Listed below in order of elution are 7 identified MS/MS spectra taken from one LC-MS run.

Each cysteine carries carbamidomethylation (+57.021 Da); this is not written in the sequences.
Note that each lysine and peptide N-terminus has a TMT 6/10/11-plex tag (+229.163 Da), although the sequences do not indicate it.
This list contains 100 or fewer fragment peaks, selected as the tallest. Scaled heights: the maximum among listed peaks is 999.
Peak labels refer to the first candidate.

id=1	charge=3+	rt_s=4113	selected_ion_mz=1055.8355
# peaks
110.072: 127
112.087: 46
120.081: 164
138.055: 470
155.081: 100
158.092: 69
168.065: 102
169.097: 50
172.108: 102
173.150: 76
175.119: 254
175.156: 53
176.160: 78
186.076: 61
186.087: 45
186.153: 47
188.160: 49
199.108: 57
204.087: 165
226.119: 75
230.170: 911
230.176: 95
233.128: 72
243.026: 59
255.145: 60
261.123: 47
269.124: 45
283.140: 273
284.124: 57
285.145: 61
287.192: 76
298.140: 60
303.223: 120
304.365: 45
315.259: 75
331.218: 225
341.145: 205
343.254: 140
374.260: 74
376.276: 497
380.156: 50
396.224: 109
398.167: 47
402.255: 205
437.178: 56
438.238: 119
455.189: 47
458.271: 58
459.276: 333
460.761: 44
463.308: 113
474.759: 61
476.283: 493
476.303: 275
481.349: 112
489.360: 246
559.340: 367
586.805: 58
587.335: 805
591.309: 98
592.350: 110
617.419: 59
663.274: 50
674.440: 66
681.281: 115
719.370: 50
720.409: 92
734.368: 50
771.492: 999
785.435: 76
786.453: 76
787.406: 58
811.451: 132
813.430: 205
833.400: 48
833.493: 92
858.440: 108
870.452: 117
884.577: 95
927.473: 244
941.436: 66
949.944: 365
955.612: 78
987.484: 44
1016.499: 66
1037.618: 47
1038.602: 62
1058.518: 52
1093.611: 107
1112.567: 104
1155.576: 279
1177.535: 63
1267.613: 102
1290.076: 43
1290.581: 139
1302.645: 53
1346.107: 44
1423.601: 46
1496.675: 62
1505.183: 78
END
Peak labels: 175.119 y1, 476.283 y4, 591.309 y5, 438.238 y8++, 586.805 y11++, 949.944 y17++, 1290.076 y25++, 331.218 b1, 402.255 b2, 459.276 b3, 587.335 b4, 813.430 b6, 870.452 b7, 927.473 b8, 1267.613 b12, 158.092 y1-NH3, 458.271 y4-H2O, 787.406 y7-NH3, 858.440 y8-NH3, 987.484 y9-NH3, 1058.518 y10-NH3, 1155.576 y11-NH3, 1302.645 y12-NH3, 941.436 y17-NH3++, 303.223 a1, 374.260 a2, 559.340 a4, 785.435 a6, 226.119 int(PGA), 269.124 int(GGPG), 283.140 int(GQP), 284.124 int(PEG), 298.140 int(PAE), 341.145 int(PEGG), 112.087 R-NH3 immonium, 120.081 F immonium, 230.170 cleaved tag
Possible peptides:
#1 TAGQPEGGPGADFGQSCFPAEAGRDTLSR | very likely, 90%
PTMs: only the fixed ones | Elemental formula: C130[13C]4H206N39[15N]O47S | Backbone bonds with an ion: 13 of 28 | Measured neutral mass: 3164.485 Da

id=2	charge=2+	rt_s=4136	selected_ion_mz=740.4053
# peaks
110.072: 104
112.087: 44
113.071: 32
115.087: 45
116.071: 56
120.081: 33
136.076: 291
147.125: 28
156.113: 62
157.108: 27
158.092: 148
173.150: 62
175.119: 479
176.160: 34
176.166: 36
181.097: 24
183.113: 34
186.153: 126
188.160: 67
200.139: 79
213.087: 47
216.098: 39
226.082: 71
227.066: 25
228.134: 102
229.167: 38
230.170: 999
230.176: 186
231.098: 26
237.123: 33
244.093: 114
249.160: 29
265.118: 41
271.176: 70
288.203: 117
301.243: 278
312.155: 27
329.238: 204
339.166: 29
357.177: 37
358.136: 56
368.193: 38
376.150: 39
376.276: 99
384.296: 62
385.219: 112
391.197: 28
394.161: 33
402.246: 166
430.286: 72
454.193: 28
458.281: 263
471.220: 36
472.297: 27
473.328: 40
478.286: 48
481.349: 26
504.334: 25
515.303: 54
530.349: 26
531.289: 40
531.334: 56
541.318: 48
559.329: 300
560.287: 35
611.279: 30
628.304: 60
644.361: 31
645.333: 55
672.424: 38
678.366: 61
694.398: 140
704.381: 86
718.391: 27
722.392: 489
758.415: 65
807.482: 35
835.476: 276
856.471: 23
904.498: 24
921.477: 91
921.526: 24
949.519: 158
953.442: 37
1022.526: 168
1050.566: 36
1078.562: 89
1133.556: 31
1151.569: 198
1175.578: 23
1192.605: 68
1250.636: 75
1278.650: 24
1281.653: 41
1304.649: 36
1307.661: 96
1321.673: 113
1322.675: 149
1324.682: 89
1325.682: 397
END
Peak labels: 175.119 y1, 288.203 y2, 402.246 y3, 531.289 y4, 645.333 y5, 758.415 y6, 921.477 y7, 1022.526 y8, 1151.569 y9, 329.238 b1, 458.281 b2, 559.329 b3, 722.392 b4, 835.476 b5, 949.519 b6, 1078.562 b7, 1192.605 b8, 157.108 y1-H2O, 158.092 y1-NH3, 271.176 y2-NH3, 385.219 y3-NH3, 628.304 y5-NH3, 1133.556 y9-H2O, 541.318 b3-H2O, 704.381 b4-H2O, 1175.578 b8-NH3, 301.243 a1, 430.286 a2, 531.334 a3, 694.398 a4, 807.482 a5, 921.526 a6, 1050.566 a7, 200.139 int(LN-CO), 213.087 int(ET-H2O), 216.098 int(NE-CO), 226.082 int(NE-H2O), 228.134 int(LN), 231.098 int(ET), 237.123 int(TY-CO), 244.093 int(NE), 265.118 int(TY), 339.166 int(LNE-H2O), 357.177 int(LNE), 358.136 int(NEN), 376.150 int(ETY-H2O), 391.197 int(YLN), 394.161 int(ETY), 471.220 int(LNEN), 112.087 R-NH3 immonium, 136.076 Y immonium, 230.170 cleaved tag
Possible peptides:
#1 VETYLNENLR | near certain, 99%
PTMs: only the fixed ones | Elemental formula: C62[13C]4H107N16[15N]O21 | Backbone bonds with an ion: 9 of 9 | Measured neutral mass: 1478.796 Da

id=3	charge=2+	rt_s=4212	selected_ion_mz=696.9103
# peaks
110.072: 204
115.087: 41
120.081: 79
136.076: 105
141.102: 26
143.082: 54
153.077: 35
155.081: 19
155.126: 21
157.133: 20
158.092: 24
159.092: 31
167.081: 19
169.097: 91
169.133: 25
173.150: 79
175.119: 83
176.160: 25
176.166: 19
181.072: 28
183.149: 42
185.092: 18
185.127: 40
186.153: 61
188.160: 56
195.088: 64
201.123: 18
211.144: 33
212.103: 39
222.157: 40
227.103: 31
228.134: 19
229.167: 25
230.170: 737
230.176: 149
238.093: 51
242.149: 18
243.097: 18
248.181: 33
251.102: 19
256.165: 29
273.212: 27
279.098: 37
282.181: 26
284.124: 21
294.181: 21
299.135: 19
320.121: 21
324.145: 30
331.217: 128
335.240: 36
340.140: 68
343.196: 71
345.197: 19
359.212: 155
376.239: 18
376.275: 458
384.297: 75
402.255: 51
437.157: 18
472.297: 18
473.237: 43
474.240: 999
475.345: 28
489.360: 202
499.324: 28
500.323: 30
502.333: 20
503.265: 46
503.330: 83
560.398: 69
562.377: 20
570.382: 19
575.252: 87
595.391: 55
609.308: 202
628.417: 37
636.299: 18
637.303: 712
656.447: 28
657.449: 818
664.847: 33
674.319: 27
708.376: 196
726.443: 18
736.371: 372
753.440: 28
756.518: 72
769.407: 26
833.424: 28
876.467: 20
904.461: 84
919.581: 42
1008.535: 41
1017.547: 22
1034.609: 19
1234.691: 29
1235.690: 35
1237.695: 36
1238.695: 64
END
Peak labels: 376.275 y1, 489.360 y2, 560.398 y3, 657.449 y4, 756.518 y5, 919.581 y6, 1034.609 y7, 359.212 b1, 474.240 b2, 637.303 b3, 736.371 b4, 833.424 b5, 904.461 b6, 1017.547 b7, 331.217 a1, 609.308 a3, 708.376 a4, 876.467 a6, 141.102 int(PA-CO), 157.133 int(AL-CO), 169.097 int(PA), 185.127 int(AL), 251.102 int(DY-CO), 279.098 int(DY), 282.181 int(PAL), 136.076 Y immonium, 230.170 cleaved tag
Possible peptides:
#1 EDYVPALK | near certain, 99%
PTMs: only the fixed ones | Elemental formula: C59[13C]8H107N11[15N]2O18 | Backbone bonds with an ion: 7 of 7 | Measured neutral mass: 1391.806 Da

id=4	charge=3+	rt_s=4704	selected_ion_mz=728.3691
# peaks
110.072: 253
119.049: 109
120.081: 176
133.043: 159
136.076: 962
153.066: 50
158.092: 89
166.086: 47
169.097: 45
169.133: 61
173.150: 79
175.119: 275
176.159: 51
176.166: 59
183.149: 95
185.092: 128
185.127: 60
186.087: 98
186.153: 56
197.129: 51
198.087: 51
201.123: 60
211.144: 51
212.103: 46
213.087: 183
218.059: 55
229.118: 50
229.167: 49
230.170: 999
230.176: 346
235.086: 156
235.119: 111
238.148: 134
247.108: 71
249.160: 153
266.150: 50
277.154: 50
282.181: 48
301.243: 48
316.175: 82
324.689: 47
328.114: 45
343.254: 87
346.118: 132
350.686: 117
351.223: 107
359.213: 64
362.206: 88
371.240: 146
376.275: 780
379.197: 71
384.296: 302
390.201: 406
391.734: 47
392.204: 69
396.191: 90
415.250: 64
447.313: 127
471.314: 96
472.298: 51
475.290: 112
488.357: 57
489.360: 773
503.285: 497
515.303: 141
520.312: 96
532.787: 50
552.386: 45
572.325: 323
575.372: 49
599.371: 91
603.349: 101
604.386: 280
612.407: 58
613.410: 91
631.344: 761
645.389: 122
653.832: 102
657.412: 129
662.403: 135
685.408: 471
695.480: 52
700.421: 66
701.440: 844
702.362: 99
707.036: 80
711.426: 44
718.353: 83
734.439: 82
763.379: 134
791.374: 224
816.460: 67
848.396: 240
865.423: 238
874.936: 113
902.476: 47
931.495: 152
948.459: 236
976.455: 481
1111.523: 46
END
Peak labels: 376.275 y1, 489.360 y2, 604.386 y3, 701.440 y4, 351.223 y4++, 816.460 y5, 931.495 y6, 390.201 b1, 503.285 b2, 631.344 b3, 791.374 b4, 848.396 b5, 976.455 b6, 362.206 a1, 475.290 a2, 603.349 a3, 763.379 a4, 948.459 a6, 158.092 int(GQ-CO), 185.092 int(DP-CO), 186.087 int(GQ), 201.123 int(LD-CO), 213.087 int(DP), 218.059 int(CG), 229.118 int(LD), 249.160 int(YL-CO), 277.154 int(YL), 328.114 int(DDP), 346.118 int(QCG), 133.043 C(cam) immonium, 136.076 Y immonium, 230.170 cleaved tag
Possible peptides:
#1 CIQCGQYLDDPDLK | near certain, 99%
PTMs: only the fixed ones | Elemental formula: C88[13C]8H153N21[15N]2O30S2 | Backbone bonds with an ion: 12 of 13 | Measured neutral mass: 2182.085 Da

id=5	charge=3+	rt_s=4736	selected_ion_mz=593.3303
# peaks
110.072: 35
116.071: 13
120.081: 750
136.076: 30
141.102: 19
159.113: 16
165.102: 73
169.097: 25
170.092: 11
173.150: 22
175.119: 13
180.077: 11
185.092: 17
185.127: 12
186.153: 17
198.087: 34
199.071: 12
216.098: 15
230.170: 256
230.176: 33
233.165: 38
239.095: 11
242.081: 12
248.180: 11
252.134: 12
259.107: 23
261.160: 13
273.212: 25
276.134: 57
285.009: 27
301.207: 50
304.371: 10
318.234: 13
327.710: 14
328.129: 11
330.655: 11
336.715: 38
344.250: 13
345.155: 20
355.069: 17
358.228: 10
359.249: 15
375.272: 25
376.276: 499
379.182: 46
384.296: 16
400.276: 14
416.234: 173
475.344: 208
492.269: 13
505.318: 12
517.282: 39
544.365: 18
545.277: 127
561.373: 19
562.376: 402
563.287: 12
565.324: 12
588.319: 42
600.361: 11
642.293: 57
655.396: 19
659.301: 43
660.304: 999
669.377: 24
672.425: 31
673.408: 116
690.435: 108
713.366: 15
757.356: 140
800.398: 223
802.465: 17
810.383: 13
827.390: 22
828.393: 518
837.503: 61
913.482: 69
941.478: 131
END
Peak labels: 376.276 y1, 475.344 y2, 562.376 y3, 690.435 y4, 837.503 y5, 301.207 b1, 416.234 b2, 545.277 b3, 660.304 b4, 757.356 b5, 828.393 b6, 941.478 b7, 359.249 y1-NH3, 544.365 y3-H2O, 672.425 y4-H2O, 673.408 y4-NH3, 336.715 y4-H2O++, 642.293 b4-H2O, 810.383 b6-H2O, 273.212 a1, 517.282 a3, 800.398 a6, 913.482 a7, 141.102 int(PA-CO), 169.097 int(PA), 185.127 int(AL), 198.087 int(QS-H2O), 216.098 int(QS), 233.165 int(LF-CO), 261.160 int(LF), 276.134 int(FQ), 120.081 F immonium, 230.170 cleaved tag
Possible peptides:
#1 ADEDPALFQSVK | near certain, 99%
PTMs: only the fixed ones | Elemental formula: C74[13C]8H130N16[15N]2O25 | Backbone bonds with an ion: 11 of 11 | Measured neutral mass: 1776.969 Da

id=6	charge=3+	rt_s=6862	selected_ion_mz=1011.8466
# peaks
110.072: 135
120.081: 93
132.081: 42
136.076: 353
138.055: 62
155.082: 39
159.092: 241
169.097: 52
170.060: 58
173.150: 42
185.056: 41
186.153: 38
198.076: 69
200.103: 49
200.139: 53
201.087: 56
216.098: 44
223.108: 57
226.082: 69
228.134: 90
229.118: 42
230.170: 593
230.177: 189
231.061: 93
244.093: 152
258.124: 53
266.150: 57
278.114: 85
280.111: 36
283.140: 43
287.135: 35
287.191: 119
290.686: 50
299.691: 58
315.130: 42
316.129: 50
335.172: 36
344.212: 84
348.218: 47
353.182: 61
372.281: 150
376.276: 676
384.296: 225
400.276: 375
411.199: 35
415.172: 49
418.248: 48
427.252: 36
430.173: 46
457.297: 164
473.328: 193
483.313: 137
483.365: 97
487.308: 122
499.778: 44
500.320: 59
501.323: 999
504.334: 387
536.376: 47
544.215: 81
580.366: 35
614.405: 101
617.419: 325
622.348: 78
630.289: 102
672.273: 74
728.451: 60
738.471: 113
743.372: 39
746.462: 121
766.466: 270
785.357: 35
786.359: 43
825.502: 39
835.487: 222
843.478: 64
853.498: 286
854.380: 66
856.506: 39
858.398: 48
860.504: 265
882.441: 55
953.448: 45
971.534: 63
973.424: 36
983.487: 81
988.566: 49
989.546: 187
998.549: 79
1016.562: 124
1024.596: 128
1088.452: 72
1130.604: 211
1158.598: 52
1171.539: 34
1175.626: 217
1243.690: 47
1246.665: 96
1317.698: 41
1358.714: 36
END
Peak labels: 376.276 y1, 504.334 y2, 617.419 y3, 746.462 y4, 860.504 y5, 989.546 y6, 1175.626 y7, 1246.665 y8, 1317.698 y9, 287.191 b1, 400.276 b2, 501.323 b3, 766.466 b6, 853.498 b7, 1016.562 b8, 1130.604 b9, 1243.690 b10, 1358.714 b11, 487.308 y2-NH3, 728.451 y4-H2O, 843.478 y5-NH3, 971.534 y6-H2O, 1158.598 y7-NH3, 483.313 b3-H2O, 580.366 b4-H2O, 835.487 b7-H2O, 998.549 b8-H2O, 372.281 a2, 473.328 a3, 738.471 a6, 825.502 a7, 988.566 a8, 169.097 int(PA), 200.103 int(QA), 200.139 int(NL-CO), 216.098 int(DQ-CO), 228.134 int(NL), 229.118 int(LD), 231.061 int(DD), 244.093 int(DQ), 258.124 int(AW), 266.150 int(PPA), 278.114 int(YN), 315.130 int(DQA), 316.129 int(WE), 353.182 int(PPAS), 430.173 int(WEN), 630.289 int(PPASYN), 136.076 Y immonium, 159.092 W immonium, 230.170 cleaved tag
Possible peptides:
#1 GLTPPASYNLDDDQAAWENELQK | near certain, 99%
PTMs: only the fixed ones | Elemental formula: C128[13C]8H207N31[15N]2O45 | Backbone bonds with an ion: 18 of 22 | Measured neutral mass: 3032.518 Da

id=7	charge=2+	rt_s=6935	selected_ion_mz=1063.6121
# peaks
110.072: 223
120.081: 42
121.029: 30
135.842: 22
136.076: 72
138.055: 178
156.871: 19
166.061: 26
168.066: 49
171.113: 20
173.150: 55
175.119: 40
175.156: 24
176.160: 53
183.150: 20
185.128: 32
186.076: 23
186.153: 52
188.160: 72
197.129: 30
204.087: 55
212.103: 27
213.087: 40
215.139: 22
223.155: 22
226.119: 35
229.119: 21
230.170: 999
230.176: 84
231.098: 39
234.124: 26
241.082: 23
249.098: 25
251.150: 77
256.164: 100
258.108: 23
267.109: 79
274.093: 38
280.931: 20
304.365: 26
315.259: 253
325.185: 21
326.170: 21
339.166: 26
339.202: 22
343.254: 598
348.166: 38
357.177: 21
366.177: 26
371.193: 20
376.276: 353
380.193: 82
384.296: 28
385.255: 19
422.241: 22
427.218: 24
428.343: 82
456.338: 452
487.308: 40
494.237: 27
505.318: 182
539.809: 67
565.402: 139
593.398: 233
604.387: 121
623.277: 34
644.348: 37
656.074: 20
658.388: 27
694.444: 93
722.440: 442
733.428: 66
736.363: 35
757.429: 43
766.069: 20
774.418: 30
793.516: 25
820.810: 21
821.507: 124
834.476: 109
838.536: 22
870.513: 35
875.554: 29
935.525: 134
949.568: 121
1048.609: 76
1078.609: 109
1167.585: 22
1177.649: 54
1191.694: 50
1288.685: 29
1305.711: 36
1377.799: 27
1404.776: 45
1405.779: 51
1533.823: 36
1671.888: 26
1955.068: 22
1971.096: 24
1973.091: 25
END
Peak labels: 376.276 y1, 505.318 y2, 604.387 y3, 733.428 y4, 834.476 y5, 935.525 y6, 1048.609 y7, 1177.649 y8, 1305.711 y9, 1404.776 y10, 1533.823 y11, 343.254 b1, 456.338 b2, 593.398 b3, 722.440 b4, 821.507 b5, 949.568 b6, 1078.609 b7, 539.809 b7++, 1191.694 b8, 487.308 y2-H2O, 1288.685 y9-NH3, 644.348 y9-H2O++, 315.259 a1, 428.343 a2, 565.402 a3, 694.444 a4, 793.516 a5, 197.129 int(LT-H2O), 213.087 int(TE-H2O), 215.139 int(LT), 223.155 int(LH-CO), 229.119 int(EV), 231.098 int(TE), 249.098 int(HE-H2O), 251.150 int(LH), 258.108 int(QE), 267.109 int(HE), 339.166 int(EVQ-H2O), 348.166 int(HEV-H2O), 357.177 int(EVQ), 366.177 int(HEV), 371.193 int(QEL), 380.193 int(LHE), 494.237 int(HEVQ), 110.072 H immonium, 230.170 cleaved tag, 1405.779 y10 iso1
Possible peptides:
#1 LLHEVQELTTEVEK | near certain, 99%
PTMs: only the fixed ones | Elemental formula: C89[13C]8H162N20[15N]2O30 | Backbone bonds with an ion: 13 of 13 | Measured neutral mass: 2125.210 Da

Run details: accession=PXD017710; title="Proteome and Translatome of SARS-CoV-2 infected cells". The sample was prepared from Homo sapiens. Sample details: run type: fraction series; material: cells; fraction: 3. Proteolysis: trypsin. The fragmentation method was HCD, and the measurements were made on Q Exactive HF.